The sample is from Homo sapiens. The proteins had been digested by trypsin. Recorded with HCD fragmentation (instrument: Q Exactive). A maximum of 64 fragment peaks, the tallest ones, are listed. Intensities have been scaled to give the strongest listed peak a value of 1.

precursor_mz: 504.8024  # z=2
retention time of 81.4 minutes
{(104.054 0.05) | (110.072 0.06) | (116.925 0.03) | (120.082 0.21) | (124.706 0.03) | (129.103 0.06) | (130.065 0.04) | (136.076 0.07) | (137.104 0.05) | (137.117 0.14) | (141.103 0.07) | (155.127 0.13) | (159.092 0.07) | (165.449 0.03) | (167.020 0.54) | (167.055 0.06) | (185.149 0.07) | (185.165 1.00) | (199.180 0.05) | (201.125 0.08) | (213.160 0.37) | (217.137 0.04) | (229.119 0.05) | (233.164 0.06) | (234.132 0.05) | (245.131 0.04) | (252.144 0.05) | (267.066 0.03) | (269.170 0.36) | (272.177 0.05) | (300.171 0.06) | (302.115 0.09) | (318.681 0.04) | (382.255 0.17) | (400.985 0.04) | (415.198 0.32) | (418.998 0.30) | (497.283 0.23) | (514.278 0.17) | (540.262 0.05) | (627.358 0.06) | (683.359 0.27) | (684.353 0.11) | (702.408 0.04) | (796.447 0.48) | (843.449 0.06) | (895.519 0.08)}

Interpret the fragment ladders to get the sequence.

The neutral mass of the precursor (m/z 504.8024, 2+) is 1007.590 Da.

y ladder, starting at 19.018 for water plus a proton, read from the C-terminus:
y1 155.127: +136.109 = K(+8.01)
y2 269.170: +114.043 = N
y3 382.255: +113.085 = L/I
y4 497.283: +115.028 = D
y5 683.359: +186.076 = W
y6 796.447: +113.088 = L/I
y7 895.519: +99.072 = V
The last y ion falls 113.08 short of MH+, which corresponds to L/I

Series: b; read from: N-terminus; start: a proton (1.007):
b2 213.160: +212.153 = a gap (could be L/I + V, in either order)
b? 627.358: +414.198 = residues left unassigned
The gap from the last b ion to the whole peptide (MH+, less water) is 363.23, which corresponds to residues left unassigned

The matched peptide reads LVLWDINK(+8.01) and has a calculated mass of 1007.590 Da. The steps do not tell L from I, so the letters chosen there are not shown by the ladders.

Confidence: 0.99
Fragment ions: 185.165 -> a2 | 796.447 -> y6 | 213.160 -> b2 | 269.170 -> y2 | 415.198 -> LWD internal | 683.359 -> y5 | 497.283 -> y4 | 382.255 -> y3 | 137.117 -> y1-H2O | 155.127 -> y1 | 302.115 -> WD internal | 201.125 -> DI-CO internal | 895.519 -> y7 | 159.092 -> imm. W | 300.171 -> LW internal | 627.358 -> b5 | 252.144 -> y2-NH3 | 272.177 -> LW-CO internal | 229.119 -> DI internal